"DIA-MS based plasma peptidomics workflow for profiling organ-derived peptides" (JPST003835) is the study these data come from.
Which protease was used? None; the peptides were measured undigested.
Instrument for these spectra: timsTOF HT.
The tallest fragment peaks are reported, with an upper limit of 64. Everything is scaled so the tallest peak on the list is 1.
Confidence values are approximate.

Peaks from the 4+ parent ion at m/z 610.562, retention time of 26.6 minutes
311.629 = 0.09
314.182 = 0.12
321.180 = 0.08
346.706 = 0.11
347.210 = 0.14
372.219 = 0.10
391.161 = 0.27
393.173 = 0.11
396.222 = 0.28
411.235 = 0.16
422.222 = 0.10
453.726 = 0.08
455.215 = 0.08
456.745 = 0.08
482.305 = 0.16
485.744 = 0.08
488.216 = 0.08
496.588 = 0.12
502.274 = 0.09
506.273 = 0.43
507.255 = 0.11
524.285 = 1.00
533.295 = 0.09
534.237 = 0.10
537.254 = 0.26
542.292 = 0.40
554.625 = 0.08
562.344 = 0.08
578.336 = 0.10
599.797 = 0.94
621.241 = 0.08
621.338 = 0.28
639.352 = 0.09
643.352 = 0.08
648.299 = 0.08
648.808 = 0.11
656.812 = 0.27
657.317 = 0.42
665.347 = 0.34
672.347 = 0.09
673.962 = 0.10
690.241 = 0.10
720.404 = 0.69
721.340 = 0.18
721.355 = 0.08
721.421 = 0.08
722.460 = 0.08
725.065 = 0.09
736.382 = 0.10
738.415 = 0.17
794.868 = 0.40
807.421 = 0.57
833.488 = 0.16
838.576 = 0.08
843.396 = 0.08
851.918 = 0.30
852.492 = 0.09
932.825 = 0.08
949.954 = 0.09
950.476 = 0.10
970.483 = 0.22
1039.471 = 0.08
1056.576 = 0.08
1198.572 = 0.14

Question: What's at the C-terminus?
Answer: That is lysine (K).

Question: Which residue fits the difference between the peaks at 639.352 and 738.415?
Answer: The spacing comes out at 99.063. That corresponds to valine (V), residue mass 99.068.

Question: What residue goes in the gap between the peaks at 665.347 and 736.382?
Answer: The distance between the peaks is 71.035, which fits the residue mass of alanine (A), 71.037.

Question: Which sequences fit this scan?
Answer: EVGKQPVIFENPMYAAKDSTSK [99%]

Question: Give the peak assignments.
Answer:
314.182	internal-GKQ
391.161	internal-FEN
396.222	b4-H2O
411.235	internal-GKQP
422.222	y4
485.744	y9++
488.216	internal-FENP
524.285	b5-H2O
534.237	internal-PMYAA
537.254	y5
542.292	b5
599.797	y11++
621.338	b11++
639.352	b6
648.299	y12-NH3++
656.812	y12++
657.317	y12++ isotope
665.347	y6
720.404	b7-H2O
721.340	y13++
736.382	y7
738.415	b7
794.868	y14++
807.421	y8
833.488	b8-H2O
970.483	y9
1198.572	y11

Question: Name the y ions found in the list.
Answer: y4, y5, y6, y7, y8, y9, y11, y12, y13 and y14.

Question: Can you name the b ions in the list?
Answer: b5, b6, b7 and b11.

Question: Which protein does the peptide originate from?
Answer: Low-density lipoprotein receptor-related protein 2 (Lrp2, A2ARV4), residues 4514 to 4535.